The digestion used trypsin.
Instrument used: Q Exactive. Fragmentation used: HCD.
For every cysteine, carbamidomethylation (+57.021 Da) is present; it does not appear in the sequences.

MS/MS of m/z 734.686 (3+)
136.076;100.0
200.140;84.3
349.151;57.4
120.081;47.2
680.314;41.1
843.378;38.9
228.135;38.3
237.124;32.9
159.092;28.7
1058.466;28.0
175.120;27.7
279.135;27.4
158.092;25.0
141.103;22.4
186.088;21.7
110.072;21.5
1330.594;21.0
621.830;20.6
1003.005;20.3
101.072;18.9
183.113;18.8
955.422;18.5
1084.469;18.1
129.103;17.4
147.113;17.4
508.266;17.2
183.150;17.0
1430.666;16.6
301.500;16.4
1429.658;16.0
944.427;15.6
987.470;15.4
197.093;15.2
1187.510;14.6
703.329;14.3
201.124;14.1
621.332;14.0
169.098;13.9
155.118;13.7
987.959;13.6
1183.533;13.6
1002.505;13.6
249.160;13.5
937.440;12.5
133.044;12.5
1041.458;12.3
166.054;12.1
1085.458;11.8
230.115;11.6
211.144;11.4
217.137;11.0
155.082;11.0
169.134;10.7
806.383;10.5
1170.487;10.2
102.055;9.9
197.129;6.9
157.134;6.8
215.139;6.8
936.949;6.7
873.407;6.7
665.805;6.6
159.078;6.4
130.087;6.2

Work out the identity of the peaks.
imm(Y) (136.08), b3 (349.15), imm(F) (120.08), y5 (680.31), y6 (843.38), imm(W) (159.09), y8 (1058.47), y1 (175.12), a2 (158.09), b2 (186.09), imm(Q) (101.07), y3 (508.27), y7 (944.43), y9 (1187.51), y9-NH3 (1170.49), imm(E) (102.06)

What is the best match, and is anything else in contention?
1. NAYIGTQGPLENTYGDFWR (highly likely)

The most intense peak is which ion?
m/z 136.076 is labelled imm(Y), which refers to the immonium ion of tyrosine.

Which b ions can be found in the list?
b2 and b3.

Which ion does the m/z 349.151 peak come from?
The peak at m/z 349.151 belongs to b3, i.e. the first 3 residues (NAY), charge 1+.